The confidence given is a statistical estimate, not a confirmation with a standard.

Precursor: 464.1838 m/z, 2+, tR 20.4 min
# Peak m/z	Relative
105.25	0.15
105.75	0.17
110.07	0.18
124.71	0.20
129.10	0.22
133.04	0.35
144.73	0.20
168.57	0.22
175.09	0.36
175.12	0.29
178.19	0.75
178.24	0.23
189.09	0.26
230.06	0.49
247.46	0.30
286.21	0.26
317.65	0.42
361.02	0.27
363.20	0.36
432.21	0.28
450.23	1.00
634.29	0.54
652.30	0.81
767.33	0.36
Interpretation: C[Carbamidomethyl]DESNFR
ID confidence: very likely
Chemical formula: C36H54N12O15S; Theoretical neutral mass: 926.3552 Da; Intensity explained: 32%; Cleavages seen: 3 of 6; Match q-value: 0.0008; From protein: Death effector domain-containing protein (DEDD, O75618); Organism: Homo sapiens; Precursor neutral mass: 926.353 Da; Order not fixed by the main ion series: E3-F6
Explained peaks:
ion	m/z
a(1)	133.04
y(1)	175.12
y(5)-H2O²⁺	317.65
y(5)-H2O	634.29
y(5)	652.30
y(6)	767.33

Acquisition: Origin (species): Homo sapiens. Sample details: material: retinal pigment epithelium, organelle-enriched fraction; clinical group: early AMD (Minnesota Grading System stage 2). The enzyme used for digestion was trypsin. Measured on Orbitrap Fusion Lumos.